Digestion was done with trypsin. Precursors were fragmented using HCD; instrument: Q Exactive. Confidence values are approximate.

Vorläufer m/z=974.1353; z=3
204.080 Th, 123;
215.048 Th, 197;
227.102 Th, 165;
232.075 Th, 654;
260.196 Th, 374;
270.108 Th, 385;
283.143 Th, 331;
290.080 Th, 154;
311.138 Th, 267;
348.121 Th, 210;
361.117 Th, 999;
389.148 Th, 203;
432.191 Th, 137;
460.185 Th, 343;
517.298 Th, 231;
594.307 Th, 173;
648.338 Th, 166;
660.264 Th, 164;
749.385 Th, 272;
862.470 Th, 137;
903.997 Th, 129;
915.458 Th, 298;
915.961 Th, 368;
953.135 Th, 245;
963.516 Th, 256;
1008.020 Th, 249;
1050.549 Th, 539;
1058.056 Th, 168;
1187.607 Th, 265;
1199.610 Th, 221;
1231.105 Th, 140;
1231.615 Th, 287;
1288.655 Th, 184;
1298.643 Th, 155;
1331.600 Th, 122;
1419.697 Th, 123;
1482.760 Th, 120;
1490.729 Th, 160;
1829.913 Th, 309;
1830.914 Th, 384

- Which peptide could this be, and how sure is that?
  AC[+57.0215]EVAEM[+15.9949]VGKPEIAMTHSTITMGAELK
Confidence: 99%

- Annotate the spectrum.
  260.196 is y2+ | 517.298 is y5+ | 648.338 is y6+ | 749.385 is y7+ | 862.470 is y8+ | 963.516 is y9+ | 1050.549 is y10+ | 1187.607 is y11+ | 594.307 is y11++ | 1288.655 is y12+ | 1419.697 is y13+ | 1490.729 is y14+ | 1829.913 is y17+ | 915.458 is y17++ | 1008.020 is y19++ | 1231.105 is y23++ | 232.075 is b2+ | 361.117 is b3+ | 460.185 is b4+ | 660.264 is b6+ | 204.080 is a2+ | 432.191 is a4+ | 227.102 is internal-PE | 290.080 is internal-C[+57.0215]E | 348.121 is internal-AEM[+15.9949] | 389.148 is internal-C[+57.0215]EV | 915.961 is y17++ iso1 | 1231.615 is y23++ iso1 | 1830.914 is y17+ iso1

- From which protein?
  5,10-methenyltetrahydromethanopterin hydrogenase (hmd, Q50758, Methanothermobacter thermautotrophicus), residues 25 to 51.

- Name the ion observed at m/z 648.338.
  The ion y6+ gives the peak at m/z 648.338; it corresponds to the last 6 residues (MGAELK), charge 1+.